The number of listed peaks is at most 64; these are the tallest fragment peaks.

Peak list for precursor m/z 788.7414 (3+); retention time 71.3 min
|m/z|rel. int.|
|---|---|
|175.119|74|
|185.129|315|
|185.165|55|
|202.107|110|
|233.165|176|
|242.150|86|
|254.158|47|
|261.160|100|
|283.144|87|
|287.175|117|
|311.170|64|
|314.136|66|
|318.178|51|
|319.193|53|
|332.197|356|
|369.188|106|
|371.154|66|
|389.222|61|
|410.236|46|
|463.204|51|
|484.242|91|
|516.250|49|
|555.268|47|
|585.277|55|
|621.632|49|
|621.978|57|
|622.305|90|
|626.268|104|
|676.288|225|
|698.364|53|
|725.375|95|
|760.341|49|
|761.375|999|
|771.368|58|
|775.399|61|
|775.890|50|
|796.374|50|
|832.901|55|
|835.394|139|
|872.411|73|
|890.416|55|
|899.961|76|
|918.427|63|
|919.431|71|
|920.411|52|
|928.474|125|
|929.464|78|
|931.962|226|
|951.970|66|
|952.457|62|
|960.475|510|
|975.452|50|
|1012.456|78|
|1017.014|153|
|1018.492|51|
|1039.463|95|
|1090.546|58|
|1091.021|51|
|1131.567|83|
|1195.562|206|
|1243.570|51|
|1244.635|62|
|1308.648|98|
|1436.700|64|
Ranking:
1) ALFLGPTDIQLGVNESM[+15.9949]KDTAK (0.99)
Modified residues: oxidation on M17 | Calculated monoisotopic mass: 2363.2043 Da | Cleavages seen: 11 of 21 | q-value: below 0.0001 | Protein's organism: Ectocarpus siliculosus | Residues the ladder does not order: A1-L2, P6-T7, G12-V13, N14-D19, T20-K22
Peak labels: 185.129 is b2; 314.136 is internal PTD; 318.178 is internal FLG; 319.193 is y3; 332.197 is b3; 371.154 is internal GPTD; 775.399 is y14^2; 832.901 is y15^2; 899.961 is y17-CH4SO^2; 928.474 is y18-CH4SO^2; 931.962 is y17^2; 951.970 is y18-NH3^2; 960.475 is y18^2; 1017.014 is y19^2; 1039.463 is y9; 1090.546 is y20^2; 1131.567 is y11-CH4SO; 1195.562 is y11; 1308.648 is y12; 1436.700 is y13

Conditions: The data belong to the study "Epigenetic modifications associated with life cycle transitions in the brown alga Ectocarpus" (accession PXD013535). organism=Ectocarpus siliculosus. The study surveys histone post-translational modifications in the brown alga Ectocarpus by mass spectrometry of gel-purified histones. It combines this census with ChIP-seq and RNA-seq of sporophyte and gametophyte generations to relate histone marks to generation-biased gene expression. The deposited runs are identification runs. Peptides were produced with trypsin as the protease. Tandem mass spectra were obtained on Q Exactive HF-X by means of HCD fragmentation.